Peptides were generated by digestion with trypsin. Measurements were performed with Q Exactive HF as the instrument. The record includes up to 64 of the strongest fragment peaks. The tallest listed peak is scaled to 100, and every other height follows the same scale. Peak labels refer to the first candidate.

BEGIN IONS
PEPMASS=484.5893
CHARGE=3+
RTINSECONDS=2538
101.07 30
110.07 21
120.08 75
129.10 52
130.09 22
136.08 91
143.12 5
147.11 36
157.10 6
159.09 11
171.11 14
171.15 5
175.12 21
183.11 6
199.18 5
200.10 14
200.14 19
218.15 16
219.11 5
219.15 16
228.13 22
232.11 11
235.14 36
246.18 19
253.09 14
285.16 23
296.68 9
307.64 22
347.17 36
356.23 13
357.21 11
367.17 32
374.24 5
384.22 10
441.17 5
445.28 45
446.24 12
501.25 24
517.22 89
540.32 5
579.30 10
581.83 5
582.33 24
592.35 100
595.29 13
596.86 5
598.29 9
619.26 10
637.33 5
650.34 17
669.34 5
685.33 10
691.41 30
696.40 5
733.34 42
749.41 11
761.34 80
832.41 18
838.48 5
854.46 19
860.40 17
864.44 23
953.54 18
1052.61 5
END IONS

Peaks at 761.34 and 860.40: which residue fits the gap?
They sit 99.06 apart, and that matches valine (V) (residue mass 99.07).

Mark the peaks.
147.11,y1 +K
246.18,y2 +V
374.24,y3 +Q
445.28,y4 +A
592.35,y5 +F
296.68,y5++
691.41,y6 +V
838.48,y7 +F
517.22,b5
307.64,b6++ +P
761.34,b7 +F
860.40,b8 +V
129.10,y1-H2O
130.09,y1-NH3
356.23,y3-H2O
357.21,y3-NH3
733.34,a7
832.41,a8
200.10,AQ internal
200.14,QV-CO internal
219.11,FA internal
228.13,QV internal
347.17,FAQ internal
101.07,imm. Q
120.08,imm. F

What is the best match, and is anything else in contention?
MRDGGPFVFAQVK
Reliability: 99%
Not ruled out: none in contention